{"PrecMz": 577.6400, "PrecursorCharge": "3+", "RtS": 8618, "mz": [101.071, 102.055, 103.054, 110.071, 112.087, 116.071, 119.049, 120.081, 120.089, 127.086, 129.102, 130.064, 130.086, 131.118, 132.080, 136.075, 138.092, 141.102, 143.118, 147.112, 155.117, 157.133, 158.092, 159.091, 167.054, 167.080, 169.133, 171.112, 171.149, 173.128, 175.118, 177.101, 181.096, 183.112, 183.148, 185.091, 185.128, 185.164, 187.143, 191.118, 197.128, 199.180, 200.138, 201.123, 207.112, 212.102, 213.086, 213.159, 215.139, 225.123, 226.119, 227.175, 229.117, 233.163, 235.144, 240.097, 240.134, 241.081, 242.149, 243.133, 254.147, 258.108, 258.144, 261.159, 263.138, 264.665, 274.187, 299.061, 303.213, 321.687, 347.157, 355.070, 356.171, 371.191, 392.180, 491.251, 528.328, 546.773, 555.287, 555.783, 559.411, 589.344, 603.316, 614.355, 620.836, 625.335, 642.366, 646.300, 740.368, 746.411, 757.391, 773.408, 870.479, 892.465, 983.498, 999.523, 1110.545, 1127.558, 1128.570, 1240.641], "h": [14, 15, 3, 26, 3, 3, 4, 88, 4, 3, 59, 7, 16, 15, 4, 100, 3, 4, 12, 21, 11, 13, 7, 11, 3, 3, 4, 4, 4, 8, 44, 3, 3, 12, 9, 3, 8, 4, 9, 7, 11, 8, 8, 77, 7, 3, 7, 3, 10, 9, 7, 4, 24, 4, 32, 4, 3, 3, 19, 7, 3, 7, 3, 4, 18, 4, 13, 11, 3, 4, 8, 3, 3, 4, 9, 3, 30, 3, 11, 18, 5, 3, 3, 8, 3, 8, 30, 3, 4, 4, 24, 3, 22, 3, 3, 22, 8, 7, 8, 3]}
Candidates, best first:
  N[Deamidated]IYVLQELDNPGAKR, almost certain, 99%
Modifications: deamidation on N1; Theoretical neutral mass: 1729.8999 Da; Bond coverage: 10 of 14; Protein match: X-ray repair cross-complementing protein 6 (XRCC6, P12956); Observed mass: 1729.898 Da; Residues the ladder does not order: N1-I2, L5-Q6, P11-A13
What each peak is:
  175.118 y1
  303.213 y2
  528.328 y5
  264.665 y5^2
  642.366 y6
  321.687 y6^2
  757.391 y7
  870.479 y8
  999.523 y9
  620.836 y11^2
  229.117 b2
  392.180 b3
  491.251 b4
  158.092 y1-NH3
  625.335 y6-NH3
  740.368 y7-NH3
  1110.545 y10-NH3
  555.287 y10-H2O^2
  555.783 y10-NH3^2
  201.123 a2
  185.164 int VL-CO
  200.138 int AK
  212.102 int NP
  213.159 int VL
  215.139 int EL-CO
  225.123 int EL-H2O
  226.119 int PGA
  235.144 int YV-CO
  240.097 int QE-H2O
  242.149 int LQ
  243.133 int EL
  258.108 int QE
  263.138 int YV
  371.191 int LQE
  101.071 imm(Q)
  102.055 imm(E)
  112.087 imm(R-NH3)
  136.075 imm(Y)

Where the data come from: Sample species: Homo sapiens. Sample details: strain: HUVEC (primary human umbilical vein endothelial cells); material: endothelial cells; treatment: interleukin 1-beta; extract: nuclear protein fraction; method: label-free DDA, Q Exactive. The digestion used trypsin. Precursor fragmentation: HCD.